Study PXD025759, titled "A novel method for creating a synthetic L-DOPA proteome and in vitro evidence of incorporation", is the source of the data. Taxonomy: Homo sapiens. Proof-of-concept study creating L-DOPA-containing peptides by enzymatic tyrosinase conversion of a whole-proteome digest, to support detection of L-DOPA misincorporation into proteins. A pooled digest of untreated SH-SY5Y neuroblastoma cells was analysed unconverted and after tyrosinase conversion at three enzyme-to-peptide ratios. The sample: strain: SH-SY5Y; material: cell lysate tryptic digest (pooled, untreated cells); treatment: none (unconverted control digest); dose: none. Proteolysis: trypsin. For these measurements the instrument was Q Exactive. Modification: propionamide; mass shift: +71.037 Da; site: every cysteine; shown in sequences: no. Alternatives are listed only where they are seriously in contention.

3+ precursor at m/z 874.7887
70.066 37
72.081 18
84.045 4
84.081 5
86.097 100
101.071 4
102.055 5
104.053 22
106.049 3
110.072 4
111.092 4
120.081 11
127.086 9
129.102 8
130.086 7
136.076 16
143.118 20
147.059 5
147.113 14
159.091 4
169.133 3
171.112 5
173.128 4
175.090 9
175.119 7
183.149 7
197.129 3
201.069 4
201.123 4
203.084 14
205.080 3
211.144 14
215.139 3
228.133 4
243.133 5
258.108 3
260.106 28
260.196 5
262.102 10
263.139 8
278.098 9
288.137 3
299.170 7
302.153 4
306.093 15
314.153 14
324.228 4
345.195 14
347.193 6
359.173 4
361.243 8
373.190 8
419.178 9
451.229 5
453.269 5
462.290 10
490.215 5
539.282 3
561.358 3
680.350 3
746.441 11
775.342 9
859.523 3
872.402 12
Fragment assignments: 147.113 -> y1 +K; 260.196 -> y2 +I; 361.243 -> y3 +T; 462.290 -> y4 +T; 561.358 -> y5 +V; 746.441 -> y7 +GQ; 859.523 -> y8 +L; 306.093 -> b2 +MC; 419.178 -> b3 +L; 490.215 -> b4 +A; 775.342 -> b7 +ADV; 872.402 -> b8 +P; 129.102 -> y1-H2O; 130.086 -> y1-NH3; 278.098 -> a2; 143.118 -> int. LG-CO; 169.133 -> int. VP-CO; 171.112 -> int. LG; 173.128 -> int. VT-CO; 183.149 -> int. PL-CO; 197.129 -> int. VP; 201.123 -> int. VT; 211.144 -> int. PL; 215.139 -> int. TI; 228.133 -> int. QV; 243.133 -> int. IE; 258.108 -> int. AAD; 288.137 -> int. CL; 299.170 -> int. LGQ; 324.228 -> int. PLI; 359.173 -> int. CLA; 453.269 -> int. PLIE; 70.066 -> imm. P; 72.081 -> imm. V; 84.045 -> imm. E-H2O; 84.081 -> imm. K-NH3; 86.097 -> imm. L/I; 101.071 -> imm. Q; 102.055 -> imm. E; 104.053 -> imm. M; 136.076 -> imm. Y
Proposed peptides:
1. MCLAADVPLIESGTAGYLGQVTTIK (99%)
Modified residues: only the fixed ones
Formula: C115H192N28O37S2
Matched intensity: 71%
Bond coverage: 12 of 24
Source protein: SUMO-activating enzyme subunit 2 (UBA2, Q9UBT2)
Protein positions: 128-152
Species: Homo sapiens